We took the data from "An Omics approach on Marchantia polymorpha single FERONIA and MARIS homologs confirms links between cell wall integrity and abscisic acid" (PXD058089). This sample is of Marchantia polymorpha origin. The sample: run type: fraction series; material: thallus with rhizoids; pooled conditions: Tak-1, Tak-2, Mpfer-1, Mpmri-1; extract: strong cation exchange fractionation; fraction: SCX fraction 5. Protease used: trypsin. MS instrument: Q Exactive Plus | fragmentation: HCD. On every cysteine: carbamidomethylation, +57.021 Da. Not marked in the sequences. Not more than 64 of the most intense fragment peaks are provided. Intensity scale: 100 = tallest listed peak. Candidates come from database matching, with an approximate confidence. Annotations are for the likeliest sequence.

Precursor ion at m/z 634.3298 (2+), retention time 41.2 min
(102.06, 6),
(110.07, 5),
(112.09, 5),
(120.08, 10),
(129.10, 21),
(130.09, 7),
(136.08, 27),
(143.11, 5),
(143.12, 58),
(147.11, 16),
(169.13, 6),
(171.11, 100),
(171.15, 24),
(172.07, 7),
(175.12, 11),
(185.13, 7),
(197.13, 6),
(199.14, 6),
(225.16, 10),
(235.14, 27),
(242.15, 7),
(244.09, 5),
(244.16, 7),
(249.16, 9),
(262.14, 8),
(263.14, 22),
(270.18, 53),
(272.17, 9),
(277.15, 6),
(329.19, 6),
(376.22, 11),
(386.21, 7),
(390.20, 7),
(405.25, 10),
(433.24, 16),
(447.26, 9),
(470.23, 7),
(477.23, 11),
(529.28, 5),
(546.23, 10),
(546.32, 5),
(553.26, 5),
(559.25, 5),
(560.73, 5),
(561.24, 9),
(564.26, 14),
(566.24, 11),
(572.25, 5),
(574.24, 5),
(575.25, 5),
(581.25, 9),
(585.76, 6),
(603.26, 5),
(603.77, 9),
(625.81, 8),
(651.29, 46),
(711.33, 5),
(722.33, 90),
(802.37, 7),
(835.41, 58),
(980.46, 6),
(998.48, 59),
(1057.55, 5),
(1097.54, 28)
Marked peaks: 147.11 is y1 +K | 262.14 is y2 +D | 390.20 is y3 +Q | 477.23 is y4 +S | 564.26 is y5 +S | 651.29 is y6 +S | 722.33 is y7 +A | 835.41 is y8 +L | 998.48 is y9 +Y | 1097.54 is y10 +V | 171.11 is b2 +AV | 270.18 is b3 +V | 433.24 is b4 +Y | 129.10 is y1-H2O | 130.09 is y1-NH3 | 980.46 is y9-H2O | 143.12 is a2 | 405.25 is a4 | 625.81 is parent-NH3++ | 171.15 is int(VV-CO) | 185.13 is int(LA) | 199.14 is int(VV) | 235.14 is int(VY-CO) | 244.09 is int(QD) | 249.16 is int(YL-CO) | 263.14 is int(VY) | 277.15 is int(YL) | 376.22 is int(VYL) | 447.26 is int(VYLA) | 136.08 is imm(Y)
Putative peptide: AVVYLASSSQDK
Confidence: confident, 99%
Chemical formula: C55H90N14O20
Monoisotopic mass: 1266.6456 Da
Cleavages seen: 10 of 11
Taxon: Marchantia polymorpha